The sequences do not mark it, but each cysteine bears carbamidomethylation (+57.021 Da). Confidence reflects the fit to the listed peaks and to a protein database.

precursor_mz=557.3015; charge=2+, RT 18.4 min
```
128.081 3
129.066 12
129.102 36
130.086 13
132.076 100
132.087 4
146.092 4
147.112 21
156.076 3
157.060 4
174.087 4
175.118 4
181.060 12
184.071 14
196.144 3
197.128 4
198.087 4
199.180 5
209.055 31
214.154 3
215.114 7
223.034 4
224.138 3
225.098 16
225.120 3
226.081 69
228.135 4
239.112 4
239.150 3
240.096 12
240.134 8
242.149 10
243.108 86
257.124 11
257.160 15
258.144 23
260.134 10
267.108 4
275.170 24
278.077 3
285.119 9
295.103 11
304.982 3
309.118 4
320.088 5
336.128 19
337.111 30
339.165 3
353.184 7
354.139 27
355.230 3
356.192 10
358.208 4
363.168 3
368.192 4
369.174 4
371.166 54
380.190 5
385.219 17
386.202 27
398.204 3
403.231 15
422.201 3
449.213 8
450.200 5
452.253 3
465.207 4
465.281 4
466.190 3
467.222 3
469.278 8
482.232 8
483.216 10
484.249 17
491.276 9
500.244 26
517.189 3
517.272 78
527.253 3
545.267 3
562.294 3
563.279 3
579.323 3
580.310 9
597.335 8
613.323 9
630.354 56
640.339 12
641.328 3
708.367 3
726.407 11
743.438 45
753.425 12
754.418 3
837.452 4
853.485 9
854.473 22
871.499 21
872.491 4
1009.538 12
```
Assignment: NQQLINQQK (very high, 99%)
Molecular formula: C46H80N16O16 | Bonds covered: 7 of 8 | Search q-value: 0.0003 | From protein: Nucleoprotein TPR (Tpr, F6ZDS4)
Peak assignments:
ion	m/z
y1-H2O	129.102
y1-NH3	130.086
y1	147.112
QL-CO internal	214.154
a2	215.114
b2-H2O	225.098
b2-NH3	226.081
IN internal	228.135
QL internal	242.149
b2	243.108
QQ internal	257.124
y2-H2O	257.160
y2-NH3	258.144
y2	275.170
b3-NH3	354.139
QLI internal	355.230
INQ internal	356.192
b3	371.166
y3-H2O	385.219
y3-NH3	386.202
y3	403.231
b4-NH3	467.222
QLIN internal	469.278
b4	484.249
y4-NH3	500.244
y4	517.272
b5-H2O	579.323
b5-NH3	580.310
b5	597.335
y5-NH3	613.323
y5	630.354
y6-NH3	726.407
y6	743.438
y7-NH3	854.473
y7	871.499

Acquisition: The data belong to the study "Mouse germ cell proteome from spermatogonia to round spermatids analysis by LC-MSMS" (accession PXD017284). The sample was sourced from Mus musculus. Experimental condition: material: male germ cells; fraction: fraction 2. The enzyme used for digestion was trypsin. Instrument: Q Exactive HF (fragmentation by HCD).